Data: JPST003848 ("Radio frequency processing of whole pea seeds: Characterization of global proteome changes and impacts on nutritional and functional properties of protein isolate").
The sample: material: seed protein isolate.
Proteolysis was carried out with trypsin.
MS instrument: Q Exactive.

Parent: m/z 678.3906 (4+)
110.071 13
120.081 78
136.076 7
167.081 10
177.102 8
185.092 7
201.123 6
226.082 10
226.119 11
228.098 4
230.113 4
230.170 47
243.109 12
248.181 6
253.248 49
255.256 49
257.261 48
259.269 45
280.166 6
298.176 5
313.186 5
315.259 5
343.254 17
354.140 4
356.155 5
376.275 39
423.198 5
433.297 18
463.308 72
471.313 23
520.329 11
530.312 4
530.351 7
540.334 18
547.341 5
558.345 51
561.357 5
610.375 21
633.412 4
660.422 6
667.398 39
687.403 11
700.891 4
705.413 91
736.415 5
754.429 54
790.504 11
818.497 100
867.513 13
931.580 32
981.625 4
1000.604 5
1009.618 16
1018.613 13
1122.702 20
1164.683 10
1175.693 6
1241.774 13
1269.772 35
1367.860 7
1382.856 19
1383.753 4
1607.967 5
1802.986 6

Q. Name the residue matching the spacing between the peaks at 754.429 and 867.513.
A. Gap: 113.084 | Match: leucine or isoleucine (L/I) | Residue mass: 113.084

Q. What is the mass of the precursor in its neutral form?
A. 2709.533 Da = 4 × (m/z − 1.00728).

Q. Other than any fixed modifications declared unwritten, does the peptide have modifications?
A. Yes, the peptide has a TMT 6/10/11-plex tag on the N-terminus and a TMT 6/10/11-plex tag on K21.

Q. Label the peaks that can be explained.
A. 120.081 [immonium F], 167.081 [int. PS-H2O], 185.092 [int. PS], 201.123 [int. LS], 226.119 [int. QP], 230.113 [int. TQ], 230.170 [tag ion], 243.109 [int. QN], 280.166 [int. PSL-H2O], 298.176 [int. PSL], 315.259 [a1], 343.254 [b1], 376.275 [y1], 463.308 [y2], 471.313 [b2], 530.351 [a3], 540.334 [b3-H2O], 558.345 [b3], 610.375 [y3], 667.398 [y4], 687.403 [b4-H2O], 705.413 [b4], 736.415 [y5-H2O], 754.429 [y5], 790.504 [a5], 818.497 [b5], 867.513 [y6], 931.580 [b6], 1000.604 [b7-H2O], 1018.613 [b7], 1164.683 [y9]

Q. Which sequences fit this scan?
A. [+229.1629]-LQSFLLSGTQNQPSLLSGFSK[+229.1629]
Match probability: 90%